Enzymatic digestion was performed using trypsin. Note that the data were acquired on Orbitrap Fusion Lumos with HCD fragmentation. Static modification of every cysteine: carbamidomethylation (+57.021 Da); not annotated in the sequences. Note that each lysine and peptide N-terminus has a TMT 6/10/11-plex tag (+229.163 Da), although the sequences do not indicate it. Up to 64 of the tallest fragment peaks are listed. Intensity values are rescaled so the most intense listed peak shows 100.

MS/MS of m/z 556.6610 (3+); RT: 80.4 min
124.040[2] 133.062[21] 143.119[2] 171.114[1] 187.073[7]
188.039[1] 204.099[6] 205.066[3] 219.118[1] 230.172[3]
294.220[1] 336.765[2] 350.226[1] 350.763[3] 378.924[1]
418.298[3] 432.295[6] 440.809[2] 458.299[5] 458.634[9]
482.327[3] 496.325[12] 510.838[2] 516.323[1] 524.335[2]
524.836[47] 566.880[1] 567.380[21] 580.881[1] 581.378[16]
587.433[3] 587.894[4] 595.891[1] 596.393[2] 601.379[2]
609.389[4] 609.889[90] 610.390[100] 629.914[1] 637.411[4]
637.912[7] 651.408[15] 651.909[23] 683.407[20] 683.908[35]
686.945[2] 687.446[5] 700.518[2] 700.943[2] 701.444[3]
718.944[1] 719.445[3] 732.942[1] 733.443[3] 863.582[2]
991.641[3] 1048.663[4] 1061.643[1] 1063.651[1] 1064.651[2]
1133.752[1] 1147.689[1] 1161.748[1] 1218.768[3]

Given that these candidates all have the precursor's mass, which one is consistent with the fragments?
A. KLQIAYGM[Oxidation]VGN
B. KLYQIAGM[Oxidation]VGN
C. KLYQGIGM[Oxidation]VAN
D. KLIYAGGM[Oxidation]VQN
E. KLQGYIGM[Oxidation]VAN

C
How many b and y ions does each candidate match? 5 for A, 9 for B, 18 for C, 7 for D and 14 for E.

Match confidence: very strong, 99%
Annotation: y1 (133.062), y2 (204.099), b1 (587.433), b1++ (294.220), b2 (700.518), b2++ (350.763), b3 (863.582), b3++ (432.295), b4 (991.641), b4++ (496.325), b5 (1048.663), b5++ (524.836), b6 (1161.748), b6++ (581.378), b7 (1218.768), b7++ (609.889), b8++ (683.407), b9++ (732.942), y2-NH3 (187.073), b5-NH3++ (516.323), b7-NH3++ (601.379), a6 (1133.752), int(GI-CO) (143.119), int(GI) (171.114), int(GM[Oxidation]) (205.066), cleaved tag (230.172), b7++ isotope (610.390)